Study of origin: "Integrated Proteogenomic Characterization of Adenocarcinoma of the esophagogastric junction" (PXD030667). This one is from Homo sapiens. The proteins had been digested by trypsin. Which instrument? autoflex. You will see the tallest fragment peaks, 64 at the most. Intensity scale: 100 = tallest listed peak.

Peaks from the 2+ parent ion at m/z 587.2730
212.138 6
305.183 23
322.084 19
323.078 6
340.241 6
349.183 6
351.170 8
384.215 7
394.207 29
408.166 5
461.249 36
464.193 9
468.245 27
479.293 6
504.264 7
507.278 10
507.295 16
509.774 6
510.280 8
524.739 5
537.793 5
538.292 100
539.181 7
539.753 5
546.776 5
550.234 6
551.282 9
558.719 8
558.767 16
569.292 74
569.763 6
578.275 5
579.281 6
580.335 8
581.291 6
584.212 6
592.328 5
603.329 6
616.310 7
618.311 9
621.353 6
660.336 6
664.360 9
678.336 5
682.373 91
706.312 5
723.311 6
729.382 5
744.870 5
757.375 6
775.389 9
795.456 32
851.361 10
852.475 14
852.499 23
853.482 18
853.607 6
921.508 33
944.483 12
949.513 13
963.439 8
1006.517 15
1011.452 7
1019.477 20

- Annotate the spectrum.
  y3 305.183
b3 322.084
b5-98 394.207
y9-98^2+ 461.249
y4 468.245
b6-98 507.295
y10-98^2+ 509.774
p-98^2+ 538.292
y5-18 551.282
y10^2+ 558.767
y5 569.292
p-18^2+ 578.275
y6-18 664.360
y6 682.373
b7 706.312
y7 795.456
b8-18 851.361
y8 852.475
y9-98 921.508
y9 1019.477

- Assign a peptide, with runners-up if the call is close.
  GPS(ph)GLLTYTGK
Confidence in the match: high, 99%

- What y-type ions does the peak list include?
  y3, y4, y5, y6, y7, y8, y9 and y10.